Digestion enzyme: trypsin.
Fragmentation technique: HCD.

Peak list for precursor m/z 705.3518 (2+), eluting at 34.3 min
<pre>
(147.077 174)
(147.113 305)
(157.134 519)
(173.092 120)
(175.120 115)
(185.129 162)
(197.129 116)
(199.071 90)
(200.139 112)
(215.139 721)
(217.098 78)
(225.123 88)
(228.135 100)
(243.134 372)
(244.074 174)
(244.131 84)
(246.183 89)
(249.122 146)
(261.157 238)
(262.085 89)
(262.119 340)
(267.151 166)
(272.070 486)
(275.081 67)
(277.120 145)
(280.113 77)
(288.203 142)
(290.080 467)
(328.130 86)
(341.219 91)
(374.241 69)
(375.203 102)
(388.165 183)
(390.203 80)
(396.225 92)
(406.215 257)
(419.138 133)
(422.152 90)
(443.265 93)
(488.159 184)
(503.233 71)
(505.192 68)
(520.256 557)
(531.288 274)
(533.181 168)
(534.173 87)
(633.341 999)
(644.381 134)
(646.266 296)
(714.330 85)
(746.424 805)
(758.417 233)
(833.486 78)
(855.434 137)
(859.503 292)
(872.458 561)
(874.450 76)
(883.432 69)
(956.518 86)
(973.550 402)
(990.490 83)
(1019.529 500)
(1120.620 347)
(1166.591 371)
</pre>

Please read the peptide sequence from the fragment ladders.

At charge 2+, a precursor m/z of 705.3518 gives a neutral mass of 1408.689 Da.

Start at 19.018 (water plus a proton) and follow the y series from the C-terminus:
y1 147.113: +128.095 = K
y2 246.183: +99.070 = V
y3 406.215: +160.032 = C(+57.02)
y4 520.256: +114.041 = N
y5 633.341: +113.085 = L/I
y6 746.424: +113.083 = L/I
y7 859.503: +113.079 = L/I
y8 973.550: +114.047 = N
y9 1120.620: +147.070 = F
The whole peptide (MH+) lies 289.08 above the last y ion, matching a gap, perhaps C(+57.02) + E

Together the steps give (289.08 Da)FNLLLNC(cam)VK, with each open stretch written as its mass. Mass does not tell L from I, so L stands for either.

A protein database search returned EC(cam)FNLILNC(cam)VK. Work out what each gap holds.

289.08 = EC(cam) (calculated 289.073)
Peptide mass: 1408.684 Da (calculated).

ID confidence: very high, 99%
Labelled peaks: y1 (147.11), y2 (246.18), y3 (406.22), y4 (520.26), y5 (633.34), y6 (746.42), y7 (859.50), y8 (973.55), y9 (1120.62), b2 (290.08), y4-NH3 (503.23), y8-NH3 (956.52), b2-H2O (272.07), b3-H2O (419.14), b4-H2O (533.18), b5-H2O (646.27), a2 (262.09), internal NL-CO (200.14), internal NL (228.14), internal FN (262.12), internal NC(cam) (275.08), internal NLI (341.22), internal FNL (375.20), internal LNC(cam) (388.17), internal C(cam)FN (422.15)
Likely interfering peptide: EIFFNNINELR (2+, m/z 704.87): y1 (175.12), b2 (243.13), y2 (288.20), b3 (390.20), y4 (531.29), y6 (758.42), y7 (872.46), y8 (1019.53), y9 (1166.59)